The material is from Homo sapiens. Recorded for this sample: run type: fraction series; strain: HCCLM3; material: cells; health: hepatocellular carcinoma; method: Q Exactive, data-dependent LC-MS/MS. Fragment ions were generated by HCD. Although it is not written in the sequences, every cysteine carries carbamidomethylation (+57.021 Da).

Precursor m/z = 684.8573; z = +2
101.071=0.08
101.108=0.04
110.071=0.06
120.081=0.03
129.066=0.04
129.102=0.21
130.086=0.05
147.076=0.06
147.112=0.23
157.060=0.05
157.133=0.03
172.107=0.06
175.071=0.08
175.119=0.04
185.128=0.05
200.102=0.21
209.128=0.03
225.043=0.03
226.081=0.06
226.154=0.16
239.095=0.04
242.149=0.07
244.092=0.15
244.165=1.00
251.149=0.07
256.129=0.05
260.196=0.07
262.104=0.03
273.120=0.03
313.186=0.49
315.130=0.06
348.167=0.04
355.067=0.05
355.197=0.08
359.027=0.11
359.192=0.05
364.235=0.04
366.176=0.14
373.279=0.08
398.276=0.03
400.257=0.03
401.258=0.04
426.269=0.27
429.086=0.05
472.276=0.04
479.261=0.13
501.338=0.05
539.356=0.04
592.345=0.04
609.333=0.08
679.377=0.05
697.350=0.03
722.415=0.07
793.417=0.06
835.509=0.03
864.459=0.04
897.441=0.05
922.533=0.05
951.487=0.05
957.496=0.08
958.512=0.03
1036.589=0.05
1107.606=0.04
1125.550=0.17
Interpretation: SSSANSILHIDPK (confidence 99%)
Modifications: none; Elemental formula: C58H97N17O21; Precursor mass error: -3.2 ppm; Bond coverage: 10 of 12; Neutral mass: 1367.700 Da; Residues the ladder does not order: A4-N5
Identified fragments:
imm K	101.108
imm H	110.071
y1-H2O	129.102
y1-NH3	130.086
a2	147.076
y1	147.112
b2-H2O	157.060
b2	175.071
y2-H2O	226.154
b3-H2O	244.092
y2	244.165
internal LH	251.149
b3	262.104
internal SAN	273.120
b4-H2O	315.130
y3	359.192
internal ILH	364.235
internal HID	366.176
y4	472.276
internal LHID	479.261
y5	609.333
y6	722.415
y7	835.509
b9	897.441
y8	922.533
y10	1107.606
b11	1125.550